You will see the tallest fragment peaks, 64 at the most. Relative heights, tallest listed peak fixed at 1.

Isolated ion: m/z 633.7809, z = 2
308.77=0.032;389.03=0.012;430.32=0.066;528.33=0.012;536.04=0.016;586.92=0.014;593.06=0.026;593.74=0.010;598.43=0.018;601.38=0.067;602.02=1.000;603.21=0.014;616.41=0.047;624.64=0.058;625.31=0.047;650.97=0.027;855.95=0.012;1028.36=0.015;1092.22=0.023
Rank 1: [Gln->pyro-Glu]-QYNM[Oxidation]DADRVR - 0.99
Modified residues: cyclisation to pyroglutamate on the N-terminus and oxidation on M4
Calculated monoisotopic mass: 1265.5459 Da
Precursor mass error: +1.1 ppm
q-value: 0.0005
Protein: Trigger factor (tig, A0A2T5ILQ5)
Residues: 389-398
Organism: Trichococcus patagoniensis
Order not fixed by the main ion series: Q1-N3, A6-D7, R8-V9
Matched peaks:
| m/z | ion |
|---|---|
| 430.32 | y3 |
| 616.41 | y5 |
| 308.77 | y5 2+ |
| 389.03 | b3 |
| 536.04 | b4 |
| 650.97 | b5 |
| 1092.22 | b9 |
| 624.64 | precursor-H2O 2+ |

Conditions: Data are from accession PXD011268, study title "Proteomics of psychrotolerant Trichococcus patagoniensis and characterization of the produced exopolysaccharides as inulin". Sample species: Trichococcus patagoniensis. Sample conditions: strain: DSM 18806T; material: cells; treatment: growth at 30 °C; extract: French press lysate, in-gel tryptic digest; fraction: gel slice b. Digestion was done with trypsin. Measured on LTQ Orbitrap (CID). MS2 resolution: low (0.5 m/z tolerance).